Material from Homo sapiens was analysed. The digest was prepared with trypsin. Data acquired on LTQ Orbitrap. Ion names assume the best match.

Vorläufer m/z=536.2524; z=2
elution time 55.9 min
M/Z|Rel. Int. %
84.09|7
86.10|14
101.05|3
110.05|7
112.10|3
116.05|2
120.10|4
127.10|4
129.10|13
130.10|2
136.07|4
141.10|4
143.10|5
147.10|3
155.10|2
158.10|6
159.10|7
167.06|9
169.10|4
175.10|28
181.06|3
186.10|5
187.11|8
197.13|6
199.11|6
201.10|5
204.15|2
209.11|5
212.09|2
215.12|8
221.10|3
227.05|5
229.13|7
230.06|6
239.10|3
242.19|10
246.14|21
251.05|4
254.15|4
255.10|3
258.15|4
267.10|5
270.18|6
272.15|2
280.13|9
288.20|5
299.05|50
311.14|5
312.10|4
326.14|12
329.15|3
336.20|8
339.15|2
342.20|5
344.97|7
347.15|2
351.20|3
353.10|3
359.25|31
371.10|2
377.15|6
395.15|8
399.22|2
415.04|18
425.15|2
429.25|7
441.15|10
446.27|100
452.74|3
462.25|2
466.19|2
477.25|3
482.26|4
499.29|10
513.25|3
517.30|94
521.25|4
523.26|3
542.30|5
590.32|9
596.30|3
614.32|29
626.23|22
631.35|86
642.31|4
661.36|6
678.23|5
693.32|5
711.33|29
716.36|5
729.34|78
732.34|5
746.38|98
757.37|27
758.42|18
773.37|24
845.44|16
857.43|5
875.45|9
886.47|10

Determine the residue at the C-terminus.
Arginine (R).

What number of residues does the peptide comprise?
The peptide is 10 residues long.

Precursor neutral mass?
From (m/z − 1.00728) × 2 we get 1070.490 Da.

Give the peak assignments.
359.25 = y3; 446.27 = y4; 517.30 = y5; 631.35 = y6; 746.38 = y7; 845.44 = y8; 326.14 = b3; 441.15 = b4; 626.23 = b6; 429.25 = y4-NH3; 499.29 = y5-H2O; 614.32 = y6-NH3; 729.34 = y7-NH3; 86.10 = Imm-L/I

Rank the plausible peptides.
[-17.0265]-QDVDNASLAR
P(correct): 99%

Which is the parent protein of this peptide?
Vimentin (VIM, P08670), residues 208 to 217.

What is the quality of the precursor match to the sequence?
Taking 536.2569 as the calculated m/z, the error equals -8.4 ppm.

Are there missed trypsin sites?
None present.